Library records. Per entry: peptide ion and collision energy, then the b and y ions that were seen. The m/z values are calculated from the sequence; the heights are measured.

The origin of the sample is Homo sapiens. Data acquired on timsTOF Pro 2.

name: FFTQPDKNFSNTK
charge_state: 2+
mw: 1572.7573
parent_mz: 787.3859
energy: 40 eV
ProductMz  Abund      annotation
================================
362.203    100        y3
396.192    59         b3
449.235    60         y4
524.250    65         b4
596.304    50         y5
838.442    54         y7
864.425    57         b7
953.469    77         y8
978.468    50         b8
1050.521   98         y9
1178.580   25         y10
1279.628   35         y11
1326.611   24         b11

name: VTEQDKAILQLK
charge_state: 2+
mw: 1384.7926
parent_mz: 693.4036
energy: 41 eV
ProductMz  Abund      annotation
================================
260.197    97         y2
330.166    82         b3
388.255    53         y3
501.340    62         y4
614.424    67         y5
685.461    62         y6
701.346    55         b6
772.384    57         b7
813.556    53         y7
885.468    36         b8
928.583    38         y8
998.552    100        b9
1056.641   39         y9
1126.610   7          b10
1185.684   22         y10
1286.731   92         y11

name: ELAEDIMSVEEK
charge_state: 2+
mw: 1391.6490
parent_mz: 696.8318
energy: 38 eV
ProductMz  Abund      annotation
================================
405.198    100        y3
558.241    51         b5
591.298    35         y5
722.339    77         y6
835.423    58         y7
889.397    25         b8
950.450    72         y8
988.466    35         b9
1079.493   100        y9
1117.508   45         b10
1150.530   87         y10
1246.551   57         b11

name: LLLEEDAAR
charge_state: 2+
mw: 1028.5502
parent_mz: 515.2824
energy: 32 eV
ProductMz  Abund      annotation
================================
317.193    36         y3
432.220    40         y4
561.263    35         y5
690.305    33         y6
803.389    100        y7
916.473    20         y8

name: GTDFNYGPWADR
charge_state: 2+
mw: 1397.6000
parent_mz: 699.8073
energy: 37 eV
ProductMz  Abund      annotation
================================
535.215    71         b5
547.262    74         y4
644.315    45         y5
701.337    100        y6
864.400    74         y7
978.443    79         y8
1125.511   52         y9
1240.538   63         y10

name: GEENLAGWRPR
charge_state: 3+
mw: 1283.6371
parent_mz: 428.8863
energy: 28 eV
ProductMz  Abund      annotation
================================
272.172    41         y2
336.190    69         y5^2+
371.709    73         y6^2+
428.251    100        y7^2+
485.272    70         y8^2+
549.794    71         y9^2+
555.770    29         b10^2+
614.315    45         y10^2+
671.374    35         y5
742.411    38         y6

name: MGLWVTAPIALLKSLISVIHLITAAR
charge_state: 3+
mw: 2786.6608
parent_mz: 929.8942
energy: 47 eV
ProductMz  Abund      annotation
================================
488.233    45         b4
531.325    60         y5
587.301    68         b5
688.349    9          b6
759.386    65         b7
781.468    33         y7
894.552    60         y8
910.080    50         y17^2+
947.565    78         b18^2+
969.523    15         b9
993.620    34         y9
1015.148   98         y19^2+
1050.667   92         y20^2+
1080.652   45         y10
1101.191   100        y21^2+
1150.725   80         y22^2+
1193.736   45         y11
1243.765   45         y23^2+
1300.307   56         y24^2+
1393.853   19         y13
1394.823   38         b13

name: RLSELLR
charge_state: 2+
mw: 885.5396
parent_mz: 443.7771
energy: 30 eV
ProductMz  Abund      annotation
================================
357.224    22         b3
401.287    82         y3
486.267    80         b4
530.330    20         y4
599.351    90         b5
617.362    70         y5
712.435    67         b6
730.446    100        y6

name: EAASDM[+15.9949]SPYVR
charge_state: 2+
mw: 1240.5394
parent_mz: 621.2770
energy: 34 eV
ProductMz  Abund      annotation
================================
359.156    69         b4
437.251    32         y3
534.303    73         y4
621.336    71         y5
768.371    74         y6
883.398    68         y7
970.430    35         y8
1041.467   100        y9

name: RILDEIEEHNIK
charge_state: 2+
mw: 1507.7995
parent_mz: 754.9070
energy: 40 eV
ProductMz  Abund      annotation
================================
498.303    98         b4
511.299    100        y4
640.341    79         y5
740.430    37         b6
769.384    82         y6
869.473    32         b7
998.515    62         b8
1011.511   98         y8
1135.574   56         b9
1239.622   29         y10